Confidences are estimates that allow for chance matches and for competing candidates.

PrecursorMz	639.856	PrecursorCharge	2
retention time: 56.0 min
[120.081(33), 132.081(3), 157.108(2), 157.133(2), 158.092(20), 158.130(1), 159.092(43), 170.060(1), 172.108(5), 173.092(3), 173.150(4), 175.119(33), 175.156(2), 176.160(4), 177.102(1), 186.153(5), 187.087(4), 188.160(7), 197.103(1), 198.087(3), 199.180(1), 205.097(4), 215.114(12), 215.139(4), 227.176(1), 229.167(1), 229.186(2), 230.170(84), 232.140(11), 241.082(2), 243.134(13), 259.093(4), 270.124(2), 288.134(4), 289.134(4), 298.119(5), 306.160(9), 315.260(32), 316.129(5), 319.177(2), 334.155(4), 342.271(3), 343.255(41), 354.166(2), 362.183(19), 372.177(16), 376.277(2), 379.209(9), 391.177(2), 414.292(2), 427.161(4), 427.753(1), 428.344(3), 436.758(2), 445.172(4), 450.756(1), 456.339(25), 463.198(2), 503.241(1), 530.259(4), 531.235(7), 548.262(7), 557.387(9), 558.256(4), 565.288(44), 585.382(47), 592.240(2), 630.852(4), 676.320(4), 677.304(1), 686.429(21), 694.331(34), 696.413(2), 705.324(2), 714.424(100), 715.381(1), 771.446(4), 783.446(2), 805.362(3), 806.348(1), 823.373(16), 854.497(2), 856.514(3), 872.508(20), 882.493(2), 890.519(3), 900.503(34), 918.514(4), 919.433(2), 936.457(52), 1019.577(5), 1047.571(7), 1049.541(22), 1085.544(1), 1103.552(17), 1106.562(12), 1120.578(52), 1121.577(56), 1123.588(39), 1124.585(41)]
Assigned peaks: 175.119 y1, 232.140 y2, 379.209 y3, 565.288 y4, 694.331 y5, 823.373 y6, 936.457 y7, 343.255 b1, 456.339 b2, 585.382 b3, 714.424 b4, 900.503 b5, 1047.571 b6, 157.108 y1-H2O, 158.092 y1-NH3, 215.114 y2-NH3, 362.183 y3-NH3, 548.262 y4-NH3, 676.320 y5-H2O, 677.304 y5-NH3, 805.362 y6-H2O, 806.348 y6-NH3, 919.433 y7-NH3, 696.413 b4-H2O, 882.493 b5-H2O, 315.260 a1, 428.344 a2, 557.387 a3, 686.429 a4, 872.508 a5, 1019.577 a6, 630.852 precursor-H2O²⁺, 177.102 FG-CO internal, 205.097 FG internal, 215.139 LE-CO internal, 241.082 EE-H2O internal, 243.134 LE internal, 259.093 EE internal, 288.134 EW-CO internal, 298.119 EW-H2O internal, 306.160 WF-CO internal, 316.129 EW internal, 334.155 WF internal, 354.166 LEE-H2O internal, 372.177 LEE internal, 391.177 WFG internal, 427.161 EEW-H2O internal, 445.172 EEW internal, 463.198 EWF internal, 558.256 LEEW internal, 592.240 EEWF internal, 120.081 immonium F, 159.092 immonium W, 230.170 intact tag
Best candidate: [TMT6plex]-ILEEWFGR
Probability correct: 99%
Elemental formula: C58[13C]4H92N13[15N]O15
Calculated mass: 1277.6971 Da
Share of listed intensity explained: 72%
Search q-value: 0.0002
From protein: DIS3-like exonuclease 2 (Dis3l2, A0A0G2K6W6)
Measured neutral mass: 1277.697 Da
Order not shown by the fragments: none

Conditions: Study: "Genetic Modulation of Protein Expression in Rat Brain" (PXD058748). The sample is from Rattus norvegicus. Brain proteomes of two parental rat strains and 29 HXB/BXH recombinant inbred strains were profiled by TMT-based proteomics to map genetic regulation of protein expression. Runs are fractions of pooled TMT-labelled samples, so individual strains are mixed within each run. Experimental condition: material: whole brain. The protease used was trypsin. For these measurements the instrument was Orbitrap Fusion and fragmentation was done by HCD.